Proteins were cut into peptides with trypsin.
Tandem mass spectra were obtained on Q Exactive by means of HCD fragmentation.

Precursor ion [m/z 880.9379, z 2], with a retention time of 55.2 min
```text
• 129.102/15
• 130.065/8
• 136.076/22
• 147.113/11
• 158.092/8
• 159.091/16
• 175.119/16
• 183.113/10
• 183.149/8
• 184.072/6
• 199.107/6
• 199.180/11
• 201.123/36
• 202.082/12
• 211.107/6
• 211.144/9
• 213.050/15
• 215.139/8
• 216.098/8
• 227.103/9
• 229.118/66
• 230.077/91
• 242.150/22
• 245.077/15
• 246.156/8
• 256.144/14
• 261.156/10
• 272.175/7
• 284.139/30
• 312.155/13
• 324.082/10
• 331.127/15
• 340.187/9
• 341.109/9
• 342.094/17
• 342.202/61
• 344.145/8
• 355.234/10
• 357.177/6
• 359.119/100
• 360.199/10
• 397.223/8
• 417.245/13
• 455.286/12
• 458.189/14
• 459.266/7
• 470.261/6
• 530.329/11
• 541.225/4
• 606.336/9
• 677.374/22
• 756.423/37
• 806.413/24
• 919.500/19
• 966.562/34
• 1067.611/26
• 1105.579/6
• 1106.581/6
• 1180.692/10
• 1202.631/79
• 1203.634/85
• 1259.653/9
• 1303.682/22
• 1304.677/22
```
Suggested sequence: NDEVTPWIEAFVNAR 0.99
PTMs: none; Molecular formula: C79H117N21O25; Error: +4.7 ppm; Matched intensity: 67%; Backbone bonds with an ion: 13 of 14
Fragment annotation: 158.092 [y_1-NH3] | 159.091 [immonium W] | 175.119 [y_1] | 183.113 [internal-VT-H2O] | 199.107 [internal-TP] | 201.123 [internal-VT] | 202.082 [a_2] | 211.107 [internal-EV-H2O] | 213.050 [b_2-NH3] | 229.118 [internal-EV] | 230.077 [b_2] | 245.077 [internal-DE] | 246.156 [y_2] | 256.144 [internal-PW-CO] | 284.139 [internal-PW] | 331.127 [a_3] | 341.109 [b_3-H2O] | 342.094 [b_3-NH3] | 344.145 [internal-DEV] | 359.119 [b_3] | 360.199 [y_3] | 397.223 [internal-PWI] | 458.189 [b_4] | 459.266 [y_4] | 541.225 [b_5-H2O] | 606.336 [y_5] | 677.374 [y_6] | 806.413 [y_7] | 919.500 [y_8] | 1105.579 [y_9] | 1106.581 [y_9 13C] | 1202.631 [y_10] | 1203.634 [y_10 13C] | 1303.682 [y_11] | 1304.677 [y_11 13C]